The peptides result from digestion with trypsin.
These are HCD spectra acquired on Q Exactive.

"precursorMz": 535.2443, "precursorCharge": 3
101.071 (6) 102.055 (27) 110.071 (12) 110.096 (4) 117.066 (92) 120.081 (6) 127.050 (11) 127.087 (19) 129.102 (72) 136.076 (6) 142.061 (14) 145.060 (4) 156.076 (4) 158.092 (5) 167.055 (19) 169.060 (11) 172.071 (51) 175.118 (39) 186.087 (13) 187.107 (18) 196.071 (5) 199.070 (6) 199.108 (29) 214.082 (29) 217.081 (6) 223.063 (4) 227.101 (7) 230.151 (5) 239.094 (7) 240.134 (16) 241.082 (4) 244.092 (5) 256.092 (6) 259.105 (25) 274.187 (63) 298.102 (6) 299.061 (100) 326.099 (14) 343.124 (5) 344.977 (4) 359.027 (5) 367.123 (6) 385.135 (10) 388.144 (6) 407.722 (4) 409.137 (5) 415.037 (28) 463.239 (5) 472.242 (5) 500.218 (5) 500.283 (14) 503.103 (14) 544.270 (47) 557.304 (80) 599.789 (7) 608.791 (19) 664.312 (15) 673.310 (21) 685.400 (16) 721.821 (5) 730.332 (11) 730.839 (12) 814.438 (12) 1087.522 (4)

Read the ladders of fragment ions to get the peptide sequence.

Converting the precursor at m/z 535.2443 (3+) to neutral mass gives 1602.711 Da.

The y-ion series, read from the C-terminus, with a start of 19.018 (water plus a proton):
y1 175.118: +156.100 = R
y2 274.187: +99.069 = V
y4 500.283: +226.096 = a gap, perhaps E + P
y5 557.304: +57.021 = G
y6 685.400: +128.096 = K
y7 814.438: +129.038 = E
y? 1087.522: +273.084 = residues left unassigned
Delta (MH+ - last y): 516.20 = residues left unassigned

Reading from the N-terminal end, the b series starts at a proton (1.007):
b1 145.060: +144.053 = S with the terminal +57.02
b2 259.105: +114.045 = N
b3 388.144: +129.039 = E

From b 388.144, y 1087.522 and the neutral mass: 129.06 = E

The steps fix [Carbamidomethyl]-SNEE(273.084 Da)EKG(226.096 Da)VR, where a mass stands for residues that they leave open.

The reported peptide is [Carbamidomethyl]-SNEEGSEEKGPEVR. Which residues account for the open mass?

GSE weighs 273.096, for the gap of 273.084.
PE weighs 226.095, for the gap of 226.096.
Total: 1602.712 Da calculated, 1602.711 Da from the precursor.

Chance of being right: 85%
Peak labels:
102.06 → imm E
117.07 → a1+
145.06 → b1+
158.09 → y1-NH3+
175.12 → y1+
199.07 → internal-SE-H2O
199.11 → internal-PE-CO
217.08 → internal-SE
227.10 → internal-PE
244.09 → internal-NE
259.11 → b2+
274.19 → y2+
388.14 → b3+
407.72 → y7++
463.24 → y8-H2O++
472.24 → y8++
500.28 → y4+
544.27 → y10++
557.30 → y5+
599.79 → y11-H2O++
608.79 → y11++
664.31 → y12-H2O++
673.31 → y12++
685.40 → y6+
721.82 → y13-NH3++
730.33 → y13++
730.84 → y13++ M+1
814.44 → y7+
1087.52 → y10+